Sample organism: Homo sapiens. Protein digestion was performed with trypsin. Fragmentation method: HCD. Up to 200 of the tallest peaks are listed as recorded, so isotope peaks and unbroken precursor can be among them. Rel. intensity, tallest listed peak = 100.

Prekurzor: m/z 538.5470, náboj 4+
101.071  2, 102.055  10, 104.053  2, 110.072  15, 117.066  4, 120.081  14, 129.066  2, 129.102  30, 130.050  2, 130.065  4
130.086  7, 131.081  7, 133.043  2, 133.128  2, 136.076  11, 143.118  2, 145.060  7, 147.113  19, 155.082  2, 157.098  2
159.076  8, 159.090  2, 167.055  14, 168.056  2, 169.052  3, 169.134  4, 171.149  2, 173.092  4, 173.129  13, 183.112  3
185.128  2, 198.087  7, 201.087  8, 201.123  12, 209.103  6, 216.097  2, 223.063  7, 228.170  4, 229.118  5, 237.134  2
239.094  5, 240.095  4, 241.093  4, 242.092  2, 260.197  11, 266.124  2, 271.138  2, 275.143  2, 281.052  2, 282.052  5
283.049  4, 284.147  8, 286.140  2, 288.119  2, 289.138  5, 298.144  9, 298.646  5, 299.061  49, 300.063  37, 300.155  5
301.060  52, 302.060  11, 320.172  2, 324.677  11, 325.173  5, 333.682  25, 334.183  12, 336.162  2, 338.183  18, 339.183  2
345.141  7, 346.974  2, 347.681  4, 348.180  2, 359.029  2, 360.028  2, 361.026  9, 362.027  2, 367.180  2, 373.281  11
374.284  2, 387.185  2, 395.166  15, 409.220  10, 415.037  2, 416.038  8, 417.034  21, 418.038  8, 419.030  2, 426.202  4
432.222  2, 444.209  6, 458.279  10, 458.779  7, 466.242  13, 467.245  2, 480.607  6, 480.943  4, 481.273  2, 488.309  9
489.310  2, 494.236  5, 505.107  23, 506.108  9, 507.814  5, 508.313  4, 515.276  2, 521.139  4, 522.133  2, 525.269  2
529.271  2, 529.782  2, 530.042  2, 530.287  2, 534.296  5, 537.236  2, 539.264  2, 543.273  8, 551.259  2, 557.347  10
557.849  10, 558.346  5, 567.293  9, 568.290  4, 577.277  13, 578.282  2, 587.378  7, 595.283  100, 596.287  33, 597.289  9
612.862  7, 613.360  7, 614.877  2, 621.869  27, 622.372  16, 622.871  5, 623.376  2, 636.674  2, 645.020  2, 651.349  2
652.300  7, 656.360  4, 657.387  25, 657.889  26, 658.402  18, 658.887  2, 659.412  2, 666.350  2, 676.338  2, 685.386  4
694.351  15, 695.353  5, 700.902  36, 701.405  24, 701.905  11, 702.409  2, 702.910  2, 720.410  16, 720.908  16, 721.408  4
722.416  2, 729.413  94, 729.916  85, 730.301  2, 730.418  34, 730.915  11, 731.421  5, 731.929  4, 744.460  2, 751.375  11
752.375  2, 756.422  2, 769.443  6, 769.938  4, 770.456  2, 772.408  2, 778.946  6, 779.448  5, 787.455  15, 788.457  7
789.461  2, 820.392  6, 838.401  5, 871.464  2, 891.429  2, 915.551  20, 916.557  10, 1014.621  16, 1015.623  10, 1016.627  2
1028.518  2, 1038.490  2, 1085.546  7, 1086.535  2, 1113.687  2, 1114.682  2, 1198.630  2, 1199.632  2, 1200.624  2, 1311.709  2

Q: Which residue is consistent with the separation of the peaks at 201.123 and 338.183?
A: The observed gap, 137.060, agrees with the residue mass of histidine (H), 137.059.

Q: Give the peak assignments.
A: y1 +K 147.113, y2 +L 260.197, y3 +I 373.281, y4 +D 488.309, y5 +V 587.378, y7 +EA 787.455, y8 +K 915.551, y8(2+) 458.279, y9 +V 1014.621, y9(2+) 507.814, y10 +V 1113.687, y10(2+) 557.347, y11(2+) +E 621.869, y12(2+) +A 657.387, y13(2+) +S 700.902, y14(2+) +G 729.413, y15(2+) +V 778.946, b2 +TV 201.123, b3 +H 338.183, b4 +A 409.220, b5 +G 466.242, b6 +E 595.283, b6(2+) 298.144, b7 +V 694.351, b7(2+) 347.681, b8 +G 751.375, b9 +S 838.401, b11 +AE 1038.490, y1-H2O 129.102, y1-NH3 130.086, y7-H2O 769.443, y11-H2O(2+) 612.862, y14-H2O(2+) 720.410, y14-NH3(2+) 720.908, b2-H2O 183.112, b3-H2O 320.172, b6-H2O 577.277, b6-H2O(2+) 289.138, b7-H2O 676.338, b8-H2O(2+) 367.180, b9-H2O 820.392, b10-H2O 891.429, a2 173.129, a6 567.293, prec-NH3(4+) 534.296, int. AG-CO 101.071, int. GS-CO 117.066, int. AG 129.066, int. SA-CO 131.081, int. GS 145.060, int. VG 157.098, int. SA 159.076, int. AE-CO 173.092, int. GSA-H2O 198.087, int. AE 201.087, int. HA 209.103, int. GSA 216.097, int. VK 228.170, int. EV 229.118, int. VH 237.134, int. HAG 266.124, int. GEV 286.140, int. SAE 288.119, int. AEV 300.155, int. GSAE 345.141, int. SAEV 387.185, int. HAGE 395.166, imm(E) 102.055, imm(H) 110.072, b6(2+) iso1 298.646, b3 iso1 339.183, b7(2+) iso1 348.180, y3 iso1 374.284, y8(2+) iso1 458.779, b5 iso1 467.245, y4 iso1 489.310, y9(2+) iso1 508.313, y10(2+) iso1 557.849, y10(2+) iso2 558.346, b6-H2O iso1 578.282, b6 iso1 596.287, b6 iso2 597.289, y11-H2O(2+) iso1 613.360, y11(2+) iso1 622.372, y11(2+) iso2 622.871, y11(2+) iso3 623.376, y12(2+) iso1 657.889, b7 iso1 695.353, y13(2+) iso1 701.405, y13(2+) iso2 701.905, y13(2+) iso3 702.409, y14-NH3(2+) iso1 721.408, y14(2+) iso1 729.916, y14(2+) iso2 730.418, y14(2+) iso3 730.915, b8 iso1 752.375, y15(2+) iso1 779.448, y7 iso1 788.457, y7 iso2 789.461, y8 iso1 916.557, y9 iso1 1015.623, y9 iso2 1016.627, y10 iso1 1114.682

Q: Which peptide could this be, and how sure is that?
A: TVHAGEVGSAEVVKEAVDILK
Reliability: near certain, 99%

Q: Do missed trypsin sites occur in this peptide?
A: 1, namely after K14.

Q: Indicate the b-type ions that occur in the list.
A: b2, b3, b4, b5, b6, b7, b8, b9 and b11.